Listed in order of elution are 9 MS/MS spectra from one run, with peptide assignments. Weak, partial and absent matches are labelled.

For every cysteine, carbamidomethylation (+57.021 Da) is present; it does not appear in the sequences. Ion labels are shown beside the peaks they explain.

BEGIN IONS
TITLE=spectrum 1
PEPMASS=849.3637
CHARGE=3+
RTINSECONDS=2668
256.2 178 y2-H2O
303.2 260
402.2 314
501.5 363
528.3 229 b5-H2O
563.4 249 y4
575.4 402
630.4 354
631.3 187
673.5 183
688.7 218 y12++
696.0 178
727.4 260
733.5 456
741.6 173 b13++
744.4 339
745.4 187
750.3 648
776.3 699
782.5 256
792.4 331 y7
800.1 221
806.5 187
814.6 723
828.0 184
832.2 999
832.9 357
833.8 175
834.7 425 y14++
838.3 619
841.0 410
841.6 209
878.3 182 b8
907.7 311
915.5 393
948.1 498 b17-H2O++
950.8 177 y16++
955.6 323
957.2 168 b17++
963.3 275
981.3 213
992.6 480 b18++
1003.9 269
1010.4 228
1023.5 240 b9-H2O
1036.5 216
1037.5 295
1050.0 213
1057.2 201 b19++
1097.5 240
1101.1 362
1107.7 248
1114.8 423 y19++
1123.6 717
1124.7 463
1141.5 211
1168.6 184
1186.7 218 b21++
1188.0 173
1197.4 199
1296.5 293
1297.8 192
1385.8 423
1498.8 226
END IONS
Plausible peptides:
* CSAQVTACYEDPVCLSAAECVR [0.90]
Precursor error: -0.5 ppm
Bond coverage: 10 of 21
Species: Acanthamoeba castellanii
Neutral mass: 2545.069 Da

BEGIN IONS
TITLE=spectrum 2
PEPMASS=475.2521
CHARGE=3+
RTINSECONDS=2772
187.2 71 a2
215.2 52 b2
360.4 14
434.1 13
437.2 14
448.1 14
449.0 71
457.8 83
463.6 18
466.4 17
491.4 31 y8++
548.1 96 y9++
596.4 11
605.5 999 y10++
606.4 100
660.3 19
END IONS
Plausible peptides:
* DVDIDIDIQHLK [0.90]
Precursor error: -0.7 ppm
Bond coverage: 3 of 11
Species: Acanthamoeba castellanii
Neutral mass: 1422.734 Da

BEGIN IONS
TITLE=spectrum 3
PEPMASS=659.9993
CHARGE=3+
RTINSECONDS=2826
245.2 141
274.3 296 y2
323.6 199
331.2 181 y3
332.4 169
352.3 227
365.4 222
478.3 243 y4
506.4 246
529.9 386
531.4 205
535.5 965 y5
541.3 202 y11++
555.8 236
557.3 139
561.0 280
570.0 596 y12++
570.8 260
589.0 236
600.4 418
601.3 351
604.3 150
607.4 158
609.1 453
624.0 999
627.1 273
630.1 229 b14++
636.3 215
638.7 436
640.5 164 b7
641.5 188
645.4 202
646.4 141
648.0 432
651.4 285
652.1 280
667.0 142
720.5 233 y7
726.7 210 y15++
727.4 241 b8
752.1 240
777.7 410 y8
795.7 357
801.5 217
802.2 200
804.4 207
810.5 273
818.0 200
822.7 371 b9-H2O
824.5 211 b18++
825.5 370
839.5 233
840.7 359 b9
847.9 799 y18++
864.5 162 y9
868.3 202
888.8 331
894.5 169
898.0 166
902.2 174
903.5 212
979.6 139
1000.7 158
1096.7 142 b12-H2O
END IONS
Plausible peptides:
* LAVAGDISIGGCSGGQGFGVR [0.99]
Precursor error: +1.1 ppm
Bond coverage: 13 of 20
Species: Acanthamoeba castellanii
Neutral mass: 1976.976 Da

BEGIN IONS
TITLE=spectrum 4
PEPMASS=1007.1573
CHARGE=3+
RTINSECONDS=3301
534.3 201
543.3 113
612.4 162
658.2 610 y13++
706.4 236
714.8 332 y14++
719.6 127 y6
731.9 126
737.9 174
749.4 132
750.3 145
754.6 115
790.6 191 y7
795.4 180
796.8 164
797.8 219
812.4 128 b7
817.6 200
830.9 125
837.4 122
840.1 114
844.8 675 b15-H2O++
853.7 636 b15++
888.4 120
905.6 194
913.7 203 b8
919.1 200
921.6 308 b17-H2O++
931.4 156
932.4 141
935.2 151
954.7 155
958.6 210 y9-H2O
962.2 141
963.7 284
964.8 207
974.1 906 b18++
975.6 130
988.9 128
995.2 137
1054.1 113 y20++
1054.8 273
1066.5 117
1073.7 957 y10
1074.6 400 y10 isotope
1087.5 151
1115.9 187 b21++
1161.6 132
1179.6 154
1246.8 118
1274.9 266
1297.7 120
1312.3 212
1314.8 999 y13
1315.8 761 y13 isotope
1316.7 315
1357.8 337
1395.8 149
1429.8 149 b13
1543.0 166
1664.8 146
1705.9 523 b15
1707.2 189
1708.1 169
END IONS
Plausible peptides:
* SRPTQELTWGSEGYLPGSPGEASLTGWR [0.90]
Precursor error: +1.0 ppm
Bond coverage: 8 of 27
Neutral mass: 3018.450 Da

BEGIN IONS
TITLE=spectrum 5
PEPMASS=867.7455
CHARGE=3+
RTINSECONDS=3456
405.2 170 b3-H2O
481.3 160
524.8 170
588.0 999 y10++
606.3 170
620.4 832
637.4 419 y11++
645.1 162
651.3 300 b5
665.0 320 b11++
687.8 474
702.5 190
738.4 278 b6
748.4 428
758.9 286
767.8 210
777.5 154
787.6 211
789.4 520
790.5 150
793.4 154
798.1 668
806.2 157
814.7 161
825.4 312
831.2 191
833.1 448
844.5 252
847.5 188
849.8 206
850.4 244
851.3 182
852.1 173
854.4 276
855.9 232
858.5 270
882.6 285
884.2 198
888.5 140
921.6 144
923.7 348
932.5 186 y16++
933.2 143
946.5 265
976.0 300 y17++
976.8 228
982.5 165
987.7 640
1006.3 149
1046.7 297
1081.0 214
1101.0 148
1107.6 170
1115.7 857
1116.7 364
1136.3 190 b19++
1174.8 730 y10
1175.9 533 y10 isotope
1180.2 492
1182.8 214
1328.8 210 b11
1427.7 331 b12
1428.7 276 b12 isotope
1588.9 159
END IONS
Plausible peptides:
* DFCEVSTQDFVVPVYQQLDSPK [0.60]
Neutral mass: 2600.215 Da

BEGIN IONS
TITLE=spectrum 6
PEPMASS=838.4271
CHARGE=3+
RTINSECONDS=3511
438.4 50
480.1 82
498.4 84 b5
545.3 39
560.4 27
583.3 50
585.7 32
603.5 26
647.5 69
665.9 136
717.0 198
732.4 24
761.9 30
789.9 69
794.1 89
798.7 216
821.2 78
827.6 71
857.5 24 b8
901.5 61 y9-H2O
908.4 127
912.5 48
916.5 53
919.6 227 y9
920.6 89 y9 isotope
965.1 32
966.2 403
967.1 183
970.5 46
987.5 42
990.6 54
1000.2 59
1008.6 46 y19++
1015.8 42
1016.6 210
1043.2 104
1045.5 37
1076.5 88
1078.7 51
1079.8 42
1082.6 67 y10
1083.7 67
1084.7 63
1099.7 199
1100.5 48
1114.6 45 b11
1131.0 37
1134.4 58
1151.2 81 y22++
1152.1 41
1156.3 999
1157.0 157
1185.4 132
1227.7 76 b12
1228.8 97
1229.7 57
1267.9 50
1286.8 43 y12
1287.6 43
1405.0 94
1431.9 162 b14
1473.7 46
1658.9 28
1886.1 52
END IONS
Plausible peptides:
* IVLTAEETEGALGFYSTDGELLGK [0.90]
Precursor error: +0.4 ppm
Bond coverage: 7 of 23
Species: Acanthamoeba castellanii
Neutral mass: 2512.259 Da

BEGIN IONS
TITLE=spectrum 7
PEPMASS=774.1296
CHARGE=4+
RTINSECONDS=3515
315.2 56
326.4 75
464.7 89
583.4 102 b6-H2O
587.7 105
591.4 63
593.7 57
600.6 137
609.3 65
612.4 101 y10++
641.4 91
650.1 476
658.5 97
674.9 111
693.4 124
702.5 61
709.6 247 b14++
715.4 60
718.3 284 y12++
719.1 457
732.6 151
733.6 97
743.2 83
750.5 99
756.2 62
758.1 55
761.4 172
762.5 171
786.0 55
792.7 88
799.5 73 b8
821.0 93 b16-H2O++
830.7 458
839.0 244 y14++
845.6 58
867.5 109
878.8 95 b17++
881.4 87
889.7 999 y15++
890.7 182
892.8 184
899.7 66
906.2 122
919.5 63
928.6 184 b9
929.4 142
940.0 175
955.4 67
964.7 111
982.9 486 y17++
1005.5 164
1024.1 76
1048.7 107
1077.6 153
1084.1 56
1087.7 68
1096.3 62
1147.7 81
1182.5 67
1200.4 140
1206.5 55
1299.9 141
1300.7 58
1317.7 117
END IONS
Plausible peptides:
* QTGINSVVEAMSVTQIPDFHSGIQDTYR [0.90]
Precursor error: +0.6 ppm
Bond coverage: 8 of 27
Species: Acanthamoeba castellanii
Neutral mass: 3092.489 Da

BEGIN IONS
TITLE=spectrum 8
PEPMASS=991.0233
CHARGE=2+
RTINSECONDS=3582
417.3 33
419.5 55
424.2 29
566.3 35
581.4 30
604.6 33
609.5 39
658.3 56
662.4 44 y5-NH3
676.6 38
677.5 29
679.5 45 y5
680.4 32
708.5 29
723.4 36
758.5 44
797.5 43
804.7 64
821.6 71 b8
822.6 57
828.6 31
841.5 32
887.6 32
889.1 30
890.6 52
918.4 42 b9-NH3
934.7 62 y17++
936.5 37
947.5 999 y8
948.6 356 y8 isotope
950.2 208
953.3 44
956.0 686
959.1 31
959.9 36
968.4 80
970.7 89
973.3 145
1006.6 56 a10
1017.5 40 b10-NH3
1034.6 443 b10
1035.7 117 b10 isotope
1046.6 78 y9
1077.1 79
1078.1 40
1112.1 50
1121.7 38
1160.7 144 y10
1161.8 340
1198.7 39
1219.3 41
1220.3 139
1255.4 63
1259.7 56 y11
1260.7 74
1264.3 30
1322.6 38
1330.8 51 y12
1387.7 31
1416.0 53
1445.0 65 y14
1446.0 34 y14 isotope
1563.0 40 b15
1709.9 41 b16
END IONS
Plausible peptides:
* IYIM[Oxidation]GGAVNVPGNLFFPR [0.99]
Precursor error: +1.5 ppm
Bond coverage: 10 of 17
Species: Acanthamoeba castellanii
Neutral mass: 1980.032 Da

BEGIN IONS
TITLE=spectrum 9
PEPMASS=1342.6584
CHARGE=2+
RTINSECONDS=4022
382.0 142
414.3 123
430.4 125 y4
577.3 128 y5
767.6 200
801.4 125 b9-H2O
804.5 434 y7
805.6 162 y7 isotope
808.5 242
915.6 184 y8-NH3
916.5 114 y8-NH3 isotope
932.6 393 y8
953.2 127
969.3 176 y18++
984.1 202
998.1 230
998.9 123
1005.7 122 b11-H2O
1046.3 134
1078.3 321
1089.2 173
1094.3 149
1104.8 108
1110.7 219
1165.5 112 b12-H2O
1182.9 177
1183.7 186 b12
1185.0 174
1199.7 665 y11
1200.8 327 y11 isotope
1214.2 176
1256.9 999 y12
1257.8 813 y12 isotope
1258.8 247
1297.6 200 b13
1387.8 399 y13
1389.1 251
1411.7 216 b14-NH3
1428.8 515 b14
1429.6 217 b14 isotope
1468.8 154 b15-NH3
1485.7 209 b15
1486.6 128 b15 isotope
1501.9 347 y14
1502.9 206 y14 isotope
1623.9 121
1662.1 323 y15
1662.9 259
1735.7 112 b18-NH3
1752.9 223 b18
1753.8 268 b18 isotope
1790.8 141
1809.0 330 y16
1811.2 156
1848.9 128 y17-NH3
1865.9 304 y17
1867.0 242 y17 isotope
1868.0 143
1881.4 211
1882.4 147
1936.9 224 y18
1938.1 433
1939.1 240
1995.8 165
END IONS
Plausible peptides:
* VGGFVAGCAGFCNMGPGIQNLFGLLK [0.90]
Precursor error: -1.9 ppm
Bond coverage: 12 of 25
Species: Acanthamoeba castellanii
Neutral mass: 2683.302 Da

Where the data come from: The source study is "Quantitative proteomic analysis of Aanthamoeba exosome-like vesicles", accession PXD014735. The sample was prepared from Acanthamoeba castellanii. EVs isolated from cell-free PYG culture medium by centrifugation and exosome isolation reagent; 10 µg protein reduced, alkylated, trypsin digested in solution, desalted; nanoLC-LTQ-Orbitrap, CID, label-free. Enzymatic digestion was performed using trypsin. Acquired on LTQ Orbitrap with CID. Low-resolution MS/MS; allow 0.5 m/z on fragment masses.